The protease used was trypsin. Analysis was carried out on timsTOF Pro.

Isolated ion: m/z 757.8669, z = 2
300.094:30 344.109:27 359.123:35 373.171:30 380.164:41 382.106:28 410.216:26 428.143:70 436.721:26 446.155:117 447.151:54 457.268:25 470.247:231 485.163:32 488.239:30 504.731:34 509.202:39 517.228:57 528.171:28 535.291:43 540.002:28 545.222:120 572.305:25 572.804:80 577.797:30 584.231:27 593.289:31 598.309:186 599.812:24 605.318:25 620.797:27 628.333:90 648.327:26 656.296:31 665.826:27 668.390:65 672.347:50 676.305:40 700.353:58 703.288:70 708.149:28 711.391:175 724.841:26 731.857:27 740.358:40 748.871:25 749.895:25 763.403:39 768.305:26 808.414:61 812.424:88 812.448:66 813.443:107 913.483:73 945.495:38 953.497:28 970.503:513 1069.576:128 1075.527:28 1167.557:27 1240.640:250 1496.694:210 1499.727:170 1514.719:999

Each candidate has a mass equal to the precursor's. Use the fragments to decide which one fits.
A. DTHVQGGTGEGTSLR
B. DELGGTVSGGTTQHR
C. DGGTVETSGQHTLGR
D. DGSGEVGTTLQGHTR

Candidate D: DGSGEVGTTLQGHTR.

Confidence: very high
Identified fragments: 373.171 = internal-SGEV | 428.143 = b5-H2O | 446.155 = b5 | 470.247 = y4 | 517.228 = a6 | 535.291 = y10²⁺ | 545.222 = b6 | 584.231 = b7-H2O | 598.309 = y5 | 599.812 = y11²⁺ | 628.333 = y12²⁺ | 700.353 = y14²⁺ | 703.288 = b8 | 711.391 = y6 | 748.871 = precursor-H2O²⁺ | 812.448 = y7 | 913.483 = y8 | 953.497 = y9-NH3 | 970.503 = y9 | 1069.576 = y10 | 1514.719 = precursor